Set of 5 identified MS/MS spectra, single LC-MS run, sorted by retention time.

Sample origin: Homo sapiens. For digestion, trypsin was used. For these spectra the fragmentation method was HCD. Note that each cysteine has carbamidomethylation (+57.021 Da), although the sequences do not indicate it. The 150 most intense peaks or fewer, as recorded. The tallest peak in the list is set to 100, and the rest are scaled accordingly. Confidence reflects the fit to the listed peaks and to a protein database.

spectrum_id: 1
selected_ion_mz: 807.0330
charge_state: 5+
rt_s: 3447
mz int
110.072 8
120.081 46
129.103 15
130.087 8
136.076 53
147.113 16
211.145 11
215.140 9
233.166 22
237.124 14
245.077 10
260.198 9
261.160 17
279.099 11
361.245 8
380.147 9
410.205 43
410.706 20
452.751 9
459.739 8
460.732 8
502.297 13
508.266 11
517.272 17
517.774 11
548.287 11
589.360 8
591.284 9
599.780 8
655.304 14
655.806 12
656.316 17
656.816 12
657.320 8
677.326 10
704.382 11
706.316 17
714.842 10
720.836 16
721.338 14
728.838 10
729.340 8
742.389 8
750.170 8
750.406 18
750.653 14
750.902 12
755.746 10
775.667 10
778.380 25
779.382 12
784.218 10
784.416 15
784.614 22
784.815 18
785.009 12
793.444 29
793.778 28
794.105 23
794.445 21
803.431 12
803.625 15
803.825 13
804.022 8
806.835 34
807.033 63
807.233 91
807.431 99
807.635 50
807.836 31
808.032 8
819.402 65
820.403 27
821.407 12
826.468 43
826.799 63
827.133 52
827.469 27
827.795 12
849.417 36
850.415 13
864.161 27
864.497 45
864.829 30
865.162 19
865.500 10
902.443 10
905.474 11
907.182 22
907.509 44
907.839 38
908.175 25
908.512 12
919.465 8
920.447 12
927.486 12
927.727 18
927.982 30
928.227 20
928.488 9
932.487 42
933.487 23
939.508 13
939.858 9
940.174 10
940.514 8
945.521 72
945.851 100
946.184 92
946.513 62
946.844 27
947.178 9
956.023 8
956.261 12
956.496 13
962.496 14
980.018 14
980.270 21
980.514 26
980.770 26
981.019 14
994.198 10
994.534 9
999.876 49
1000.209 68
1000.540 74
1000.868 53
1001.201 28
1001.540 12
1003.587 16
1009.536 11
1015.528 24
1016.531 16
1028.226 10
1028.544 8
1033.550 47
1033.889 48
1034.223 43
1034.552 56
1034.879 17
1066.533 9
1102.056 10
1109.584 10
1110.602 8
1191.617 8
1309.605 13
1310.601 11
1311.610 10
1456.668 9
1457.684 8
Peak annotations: 147.113 [y1] | 260.198 [y2] | 361.245 [y3] | 589.360 [y5] | 905.474 [y8] | 755.746 [y19^3] | 793.444 [y20^3] | 826.468 [y21^3] | 864.161 [y22^3] | 907.182 [y23^3] | 945.521 [y24^3] | 999.876 [y25^3] | 784.218 [y33^5] | 211.145 [b2] | 704.382 [b6] | 819.402 [b7] | 410.205 [b7^2] | 932.487 [b8] | 1033.550 [b9] | 517.272 [b9^2] | 656.316 [b11^2] | 720.836 [b12^2] | 1109.584 [b28^3] | 129.103 [y1-H2O] | 130.087 [y1-NH3] | 1015.528 [b9-H2O] | 508.266 [b9-H2O^2] | 803.431 [precursor-NH3^5] | 806.835 [precursor^5] | 215.140 [internal IT] | 245.077 [internal ED] | 279.099 [internal YD] | 380.147 [internal TYD] | 706.316 [internal PIHNED] | 110.072 [H immonium] | 120.081 [F immonium] | 136.076 [Y immonium] | 410.706 [b7^2+i] | 517.774 [b9^2+i] | 656.816 [b11^2+i] | 657.320 [b11^2+2i] | 721.338 [b12^2+i] | 784.416 [y33^5+i] | 784.614 [y33^5+2i] | 784.815 [y33^5+3i] | 793.778 [y20^3+i] | 803.625 [precursor-NH3^5+i] | 803.825 [precursor-NH3^5+2i] | 804.022 [precursor-NH3^5+3i] | 807.033 [precursor^5+i] | 807.233 [precursor^5+2i] | 807.431 [precursor^5+3i] | 820.403 [b7+i] | 821.407 [b7+2i] | 826.799 [y21^3+i] | 827.133 [y21^3+2i] | 827.469 [y21^3+3i] | 864.497 [y22^3+i] | 864.829 [y22^3+2i] | 865.162 [y22^3+3i] | 907.509 [y23^3+i] | 907.839 [y23^3+2i] | 908.175 [y23^3+3i] | 933.487 [b8+i] | 945.851 [y24^3+i] | 946.184 [y24^3+2i] | 946.513 [y24^3+3i] | 1000.209 [y25^3+i] | 1000.540 [y25^3+2i] | 1000.868 [y25^3+3i] | 1016.531 [b9-H2O+i] | 1034.552 [b9+i]
Match: IPIHNEDITYDELVLMMQRVFRGKLLSNDEVTIK at M+1
Match probability: 90%
Theoretical neutral mass: 4029.1067 Da

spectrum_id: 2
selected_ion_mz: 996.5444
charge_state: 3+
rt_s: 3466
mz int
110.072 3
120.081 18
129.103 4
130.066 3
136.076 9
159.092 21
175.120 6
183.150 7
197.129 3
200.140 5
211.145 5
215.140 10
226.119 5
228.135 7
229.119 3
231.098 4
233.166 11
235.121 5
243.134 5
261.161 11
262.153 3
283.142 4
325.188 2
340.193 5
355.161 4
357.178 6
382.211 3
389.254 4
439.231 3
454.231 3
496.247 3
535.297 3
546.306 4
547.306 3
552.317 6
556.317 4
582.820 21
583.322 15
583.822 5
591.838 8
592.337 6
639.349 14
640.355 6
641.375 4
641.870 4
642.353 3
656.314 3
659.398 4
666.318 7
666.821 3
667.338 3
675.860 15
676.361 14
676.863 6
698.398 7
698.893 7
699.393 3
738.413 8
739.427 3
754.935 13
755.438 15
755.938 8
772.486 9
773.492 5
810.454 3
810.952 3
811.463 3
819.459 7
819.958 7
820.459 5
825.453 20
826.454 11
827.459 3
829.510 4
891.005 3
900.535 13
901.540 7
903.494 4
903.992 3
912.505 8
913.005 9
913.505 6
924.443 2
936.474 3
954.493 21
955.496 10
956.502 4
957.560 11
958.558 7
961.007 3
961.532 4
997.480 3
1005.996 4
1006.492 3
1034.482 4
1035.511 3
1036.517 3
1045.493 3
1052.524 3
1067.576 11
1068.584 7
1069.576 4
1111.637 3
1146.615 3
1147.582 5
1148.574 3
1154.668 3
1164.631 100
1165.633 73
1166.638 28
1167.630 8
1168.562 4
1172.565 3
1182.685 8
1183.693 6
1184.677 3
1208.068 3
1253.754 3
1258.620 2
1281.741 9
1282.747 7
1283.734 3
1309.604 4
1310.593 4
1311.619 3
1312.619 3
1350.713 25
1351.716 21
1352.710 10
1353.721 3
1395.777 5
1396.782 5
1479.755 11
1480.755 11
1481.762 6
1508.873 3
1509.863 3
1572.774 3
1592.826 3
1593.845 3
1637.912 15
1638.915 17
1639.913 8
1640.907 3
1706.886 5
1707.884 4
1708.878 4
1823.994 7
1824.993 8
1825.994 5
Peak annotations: 175.120 [y1] | 389.254 [y3] | 552.317 [y4] | 639.349 [y5] | 738.413 [y6] | 825.453 [y7] | 954.493 [y8] | 1067.576 [y9] | 1164.631 [y10] | 582.820 [y10^2] | 1350.713 [y11] | 675.860 [y11^2] | 1479.755 [y12] | 1592.826 [y13] | 1706.886 [y14] | 546.306 [b4] | 659.398 [b5] | 772.486 [b6] | 829.510 [b7] | 900.535 [b8] | 957.560 [b9] | 1111.637 [b11] | 556.317 [b11^2] | 1182.685 [b12] | 591.838 [b12^2] | 1281.741 [b13] | 641.375 [b13^2] | 1395.777 [b14] | 698.398 [b14^2] | 1508.873 [b15] | 754.935 [b15^2] | 1637.912 [b16] | 819.459 [b16^2] | 1823.994 [b17] | 912.505 [b17^2] | 535.297 [y4-NH3] | 936.474 [y8-H2O] | 1146.615 [y10-H2O] | 667.338 [y11-NH3^2] | 755.438 [b6-NH3] | 810.454 [b16-H2O^2] | 903.494 [b17-H2O^2] | 1154.668 [a12] | 183.150 [internal PL-CO] | 197.129 [internal TI-H2O] | 200.140 [internal NL-CO] | 211.145 [internal PL] | 215.140 [internal TI] | 226.119 [internal AGP] | 228.135 [internal NL] | 243.134 [internal LE] | 283.142 [internal GAGP] | 325.188 [internal PGAV] | 357.178 [internal NLE] | 439.231 [internal PGAVN] | 120.081 [F immonium] | 136.076 [Y immonium] | 159.092 [W immonium] | 547.306 [b4+i] | 583.322 [y10^2+i] | 583.822 [y10^2+2i] | 592.337 [b12^2+i] | 640.355 [y5+i] | 676.361 [y11^2+i] | 676.863 [y11^2+2i] | 698.893 [b14^2+i] | 699.393 [b14^2+2i] | 773.492 [b6+i] | 810.952 [b16-H2O^2+i] | 819.958 [b16^2+i] | 820.459 [b16^2+2i] | 826.454 [y7+i] | 827.459 [y7+2i] | 901.540 [b8+i] | 903.992 [b17-H2O^2+i] | 913.005 [b17^2+i] | 913.505 [b17^2+2i] | 955.496 [y8+i] | 956.502 [y8+2i] | 958.558 [b9+i] | 1068.584 [y9+i] | 1165.633 [y10+i] | 1166.638 [y10+2i] | 1183.693 [b12+i] | 1282.747 [b13+i] | 1351.716 [y11+i] | 1352.710 [y11+2i] | 1353.721 [y11+3i] | 1396.782 [b14+i] | 1480.755 [y12+i] | 1481.762 [y12+2i] | 1638.915 [b16+i] | 1639.913 [b16+2i] | 1640.907 [b16+3i] | 1707.884 [y14+i] | 1708.878 [y14+2i] | 1824.993 [b17+i] | 1825.994 [b17+2i]
Match: FRLELLGAGPGAVNLEWPLESVSYTIR
Match probability: 99%
Theoretical neutral mass: 2986.5916 Da

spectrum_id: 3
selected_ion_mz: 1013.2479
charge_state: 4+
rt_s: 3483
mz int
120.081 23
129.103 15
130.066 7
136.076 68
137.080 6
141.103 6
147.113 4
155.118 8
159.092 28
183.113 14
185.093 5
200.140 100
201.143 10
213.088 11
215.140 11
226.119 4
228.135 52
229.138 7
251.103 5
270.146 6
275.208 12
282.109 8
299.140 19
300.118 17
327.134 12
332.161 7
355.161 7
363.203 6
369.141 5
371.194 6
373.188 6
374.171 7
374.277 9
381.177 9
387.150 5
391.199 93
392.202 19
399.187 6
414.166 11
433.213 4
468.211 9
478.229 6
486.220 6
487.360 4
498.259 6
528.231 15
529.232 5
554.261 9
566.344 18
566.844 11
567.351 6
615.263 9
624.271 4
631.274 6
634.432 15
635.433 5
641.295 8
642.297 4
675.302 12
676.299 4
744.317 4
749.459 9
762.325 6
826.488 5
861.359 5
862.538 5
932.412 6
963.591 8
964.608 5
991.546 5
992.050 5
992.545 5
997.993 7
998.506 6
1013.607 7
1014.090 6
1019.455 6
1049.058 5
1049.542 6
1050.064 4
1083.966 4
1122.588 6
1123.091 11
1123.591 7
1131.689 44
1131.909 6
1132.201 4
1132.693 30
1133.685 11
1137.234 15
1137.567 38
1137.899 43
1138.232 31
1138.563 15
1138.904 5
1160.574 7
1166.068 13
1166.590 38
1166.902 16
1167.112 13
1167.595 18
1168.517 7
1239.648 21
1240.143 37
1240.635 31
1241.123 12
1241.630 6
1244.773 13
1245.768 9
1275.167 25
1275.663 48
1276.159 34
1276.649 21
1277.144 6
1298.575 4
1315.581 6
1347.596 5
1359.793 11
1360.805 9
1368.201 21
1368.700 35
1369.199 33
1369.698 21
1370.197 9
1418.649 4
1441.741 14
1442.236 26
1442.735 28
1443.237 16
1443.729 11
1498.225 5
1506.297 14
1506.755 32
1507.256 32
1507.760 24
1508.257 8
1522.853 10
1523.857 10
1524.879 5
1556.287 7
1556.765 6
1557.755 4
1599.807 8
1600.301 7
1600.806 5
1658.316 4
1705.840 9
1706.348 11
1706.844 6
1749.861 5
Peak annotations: 147.113 [y1] | 275.208 [y2] | 374.277 [y3] | 487.360 [y4] | 634.432 [y5] | 749.459 [y6] | 862.538 [y7] | 963.591 [y8] | 1131.689 [y10] | 566.344 [y10^2] | 1244.773 [y11] | 1359.793 [y12] | 1522.853 [y13] | 991.546 [y17^2] | 1049.058 [y18^2] | 1122.588 [y19^2] | 1239.648 [y21^2] | 1275.167 [y22^2] | 1368.201 [y23^2] | 1441.741 [y24^2] | 1137.234 [y29^3] | 228.135 [b2] | 391.199 [b3] | 554.261 [b4] | 641.295 [b5] | 1168.517 [b10] | 1315.581 [b11] | 129.103 [y1-H2O] | 373.188 [b3-H2O] | 374.171 [b3-NH3] | 624.271 [b5-NH3] | 1298.575 [b11-NH3] | 200.140 [a2] | 363.203 [a3] | 185.093 [internal SP] | 213.088 [internal PD] | 215.140 [internal TI] | 251.103 [internal YS] | 270.146 [internal PAT] | 282.109 [internal SPD-H2O] | 299.140 [internal YY-CO] | 300.118 [internal SPD] | 327.134 [internal YY] | 387.150 [internal SPDS] | 399.187 [internal PDSV] | 414.166 [internal YYS] | 478.229 [internal AKYD] | 498.259 [internal PATID] | 528.231 [internal PDSVE] | 675.302 [internal PDSVEF] | 120.081 [F immonium] | 136.076 [Y immonium] | 159.092 [W immonium] | 137.080 [Y immonium+i] | 201.143 [a2+i] | 229.138 [b2+i] | 392.202 [b3+i] | 529.232 [internal PDSVE+i] | 566.844 [y10^2+i] | 567.351 [y10^2+2i] | 635.433 [y5+i] | 642.297 [b5+i] | 676.299 [internal PDSVEF+i] | 992.050 [y17^2+i] | 992.545 [y17^2+2i] | 1123.091 [y19^2+i] | 1123.591 [y19^2+2i] | 1132.693 [y10+i] | 1137.567 [y29^3+i] | 1137.899 [y29^3+2i] | 1138.232 [y29^3+3i] | 1240.143 [y21^2+i] | 1240.635 [y21^2+2i] | 1245.768 [y11+i] | 1275.663 [y22^2+i] | 1276.159 [y22^2+2i] | 1360.805 [y12+i] | 1368.700 [y23^2+i] | 1369.199 [y23^2+2i] | 1369.698 [y23^2+3i] | 1442.236 [y24^2+i] | 1442.735 [y24^2+2i] | 1443.237 [y24^2+3i] | 1523.857 [y13+i]
Match: NLYYSPDSVEFWAFSFDEMAKYDLPATIDFIVKK
Match probability: 99%
Theoretical neutral mass: 4048.9485 Da

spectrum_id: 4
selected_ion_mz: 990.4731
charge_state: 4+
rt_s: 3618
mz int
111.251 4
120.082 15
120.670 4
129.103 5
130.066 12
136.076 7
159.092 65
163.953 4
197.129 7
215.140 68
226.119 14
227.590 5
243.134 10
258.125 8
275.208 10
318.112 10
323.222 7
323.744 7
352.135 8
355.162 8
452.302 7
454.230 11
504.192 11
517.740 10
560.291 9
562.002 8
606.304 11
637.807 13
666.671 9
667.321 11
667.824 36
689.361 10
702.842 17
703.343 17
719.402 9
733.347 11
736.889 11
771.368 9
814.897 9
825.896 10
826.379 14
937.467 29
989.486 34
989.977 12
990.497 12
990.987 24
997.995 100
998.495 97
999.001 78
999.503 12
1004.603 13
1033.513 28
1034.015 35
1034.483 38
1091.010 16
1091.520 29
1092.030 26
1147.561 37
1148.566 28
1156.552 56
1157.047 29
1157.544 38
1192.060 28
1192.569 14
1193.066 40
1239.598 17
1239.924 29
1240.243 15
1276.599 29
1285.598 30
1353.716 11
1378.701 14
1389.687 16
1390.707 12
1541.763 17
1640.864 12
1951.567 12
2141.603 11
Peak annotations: 275.208 [y2] | 606.304 [y5] | 719.402 [y6] | 937.467 [y8] | 1378.701 [y12] | 1541.763 [y13] | 771.368 [y13^2] | 997.995 [y17^2] | 1033.513 [y18^2] | 1091.010 [y19^2] | 1156.552 [y20^2] | 1192.060 [y21^2] | 243.134 [b2] | 1276.599 [b10] | 1389.687 [b11] | 129.103 [y1-H2O] | 1147.561 [y20-H2O^2] | 814.897 [b13-H2O^2] | 215.140 [a2] | 226.119 [internal PQ] | 258.125 [internal WA] | 318.112 [internal AMD] | 355.162 [internal PQE] | 454.230 [internal PQEV] | 504.192 [internal WAMD] | 120.082 [F immonium] | 136.076 [Y immonium] | 159.092 [W immonium] | 998.495 [y17^2+i] | 999.001 [y17^2+2i] | 999.503 [y17^2+3i] | 1034.015 [y18^2+i] | 1091.520 [y19^2+i] | 1092.030 [y19^2+2i] | 1157.047 [y20^2+i] | 1157.544 [y20^2+2i] | 1192.569 [y21^2+i]
Match: EIPFYNHLDFIWAMDAPQEVYNDIVSMISEDKK at M+1
Match probability: 90%
Theoretical neutral mass: 3956.8641 Da

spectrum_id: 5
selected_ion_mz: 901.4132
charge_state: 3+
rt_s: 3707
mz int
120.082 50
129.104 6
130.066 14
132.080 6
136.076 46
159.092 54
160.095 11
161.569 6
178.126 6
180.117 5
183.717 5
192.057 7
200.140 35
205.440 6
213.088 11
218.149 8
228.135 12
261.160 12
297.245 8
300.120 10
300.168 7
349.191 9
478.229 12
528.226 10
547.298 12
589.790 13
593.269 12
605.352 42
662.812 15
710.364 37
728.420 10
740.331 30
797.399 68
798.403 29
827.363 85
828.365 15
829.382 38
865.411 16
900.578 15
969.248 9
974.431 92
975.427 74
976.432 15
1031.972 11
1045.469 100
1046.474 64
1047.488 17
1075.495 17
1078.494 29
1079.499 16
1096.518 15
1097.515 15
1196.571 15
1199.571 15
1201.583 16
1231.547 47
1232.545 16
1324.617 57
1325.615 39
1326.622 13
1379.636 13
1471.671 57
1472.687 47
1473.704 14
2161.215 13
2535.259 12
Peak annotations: 218.149 [y2] | 349.191 [y3] | 478.229 [y4] | 593.269 [y5] | 740.331 [y6] | 827.363 [y7] | 974.431 [y8] | 1045.469 [y9] | 1231.547 [y10] | 547.298 [b4] | 710.364 [b5] | 797.399 [b6] | 1096.518 [b9] | 1324.617 [b11] | 662.812 [b11^2] | 1471.671 [b12] | 829.382 [b13^2] | 129.104 [y1-H2O] | 200.140 [y2-H2O] | 1078.494 [b9-H2O] | 213.088 [internal PD] | 228.135 [internal NL] | 300.120 [internal SPD] | 120.082 [F immonium] | 136.076 [Y immonium] | 159.092 [W immonium] | 160.095 [W immonium+i] | 798.403 [b6+i] | 828.365 [y7+i] | 975.427 [y8+i] | 976.432 [y8+2i] | 1046.474 [y9+i] | 1079.499 [b9-H2O+i] | 1097.515 [b9+i] | 1232.545 [y10+i] | 1325.615 [b11+i] | 1326.622 [b11+2i] | 1472.687 [b12+i]
Match: RNLYYSPDSVEFWAFSFDEMAK
Match probability: 99%
Theoretical neutral mass: 2701.2159 Da